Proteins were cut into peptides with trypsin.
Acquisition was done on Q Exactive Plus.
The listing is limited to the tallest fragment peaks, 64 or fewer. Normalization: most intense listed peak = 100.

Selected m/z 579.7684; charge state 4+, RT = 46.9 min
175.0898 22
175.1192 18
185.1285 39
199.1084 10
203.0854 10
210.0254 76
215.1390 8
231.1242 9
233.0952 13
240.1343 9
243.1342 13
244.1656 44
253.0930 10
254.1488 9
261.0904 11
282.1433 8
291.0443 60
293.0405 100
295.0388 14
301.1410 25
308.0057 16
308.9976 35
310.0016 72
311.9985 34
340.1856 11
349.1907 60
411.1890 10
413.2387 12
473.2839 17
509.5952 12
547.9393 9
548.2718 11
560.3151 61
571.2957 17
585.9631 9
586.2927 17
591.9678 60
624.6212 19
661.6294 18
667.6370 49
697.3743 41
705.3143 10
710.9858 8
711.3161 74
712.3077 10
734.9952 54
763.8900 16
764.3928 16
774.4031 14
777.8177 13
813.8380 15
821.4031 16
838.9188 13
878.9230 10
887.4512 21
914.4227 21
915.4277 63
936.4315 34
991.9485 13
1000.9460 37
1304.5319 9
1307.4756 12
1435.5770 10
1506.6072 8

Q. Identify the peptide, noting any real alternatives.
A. IAMEN(deam)DDGRTEEEKHSAVQR
How sure: 0.98
Next best: n/a

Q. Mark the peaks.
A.
mz,ion
175.1192,y1
185.1285,b2
340.1856,y6-H2O++
349.1907,y6++
413.2387,y7++
473.2839,y4
509.5952,y13+++
547.9393,y14+++
548.2718,y14+++ isotope
560.3151,y5
624.6212,y16+++
667.6370,y17+++
697.3743,y6
711.3161,y18+++
734.9952,y19+++
763.8900,y13++
764.3928,y13++ isotope
821.4031,y14++
878.9230,y15++
936.4315,y16++
991.9485,y17-H2O++
1000.9460,y17++

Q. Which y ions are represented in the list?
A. y1, y4, y5, y6, y7, y13, y14, y15, y16, y17, y18 and y19.